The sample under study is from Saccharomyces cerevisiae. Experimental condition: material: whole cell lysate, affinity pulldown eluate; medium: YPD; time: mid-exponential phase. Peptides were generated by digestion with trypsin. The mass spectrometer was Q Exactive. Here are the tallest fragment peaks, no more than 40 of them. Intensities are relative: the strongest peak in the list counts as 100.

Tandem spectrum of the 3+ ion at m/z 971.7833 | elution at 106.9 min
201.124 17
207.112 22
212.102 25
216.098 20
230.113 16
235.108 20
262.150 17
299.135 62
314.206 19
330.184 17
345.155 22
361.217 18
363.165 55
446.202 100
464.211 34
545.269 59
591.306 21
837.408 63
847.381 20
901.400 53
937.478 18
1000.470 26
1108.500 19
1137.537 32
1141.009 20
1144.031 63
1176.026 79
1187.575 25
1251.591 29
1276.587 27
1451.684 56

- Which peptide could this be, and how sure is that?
  * FSQTVADNNDLQESINHVM[Oxidation]YTEVSR, 0.99

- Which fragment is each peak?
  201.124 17 internal-TV
207.112 22 a2
212.102 25 internal-QT-H2O
216.098 20 internal-SQ
230.113 16 internal-QT
235.108 20 b2
262.150 17 y2
299.135 62 none
314.206 19 none
330.184 17 none
345.155 22 b3-H2O
361.217 18 y3
363.165 55 b3
446.202 100 b4-H2O
464.211 34 b4
545.269 59 b5-H2O
591.306 21 y5
837.408 63 y7-CH4SO
847.381 20 none
901.400 53 y7
937.478 18 none
1000.470 26 y8
1108.500 19 none
1137.537 32 y9
1141.009 20 none
1144.031 63 y20-CH4SO++
1176.026 79 y20++
1187.575 25 y10-CH4SO
1251.591 29 none
1276.587 27 none
1451.684 56 y12

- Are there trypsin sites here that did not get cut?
  None.

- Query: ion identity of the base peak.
  The ion observed at m/z 446.202 is b4-H2O. It represents the first 4 residues (FSQT), charge 1+ after loss of water.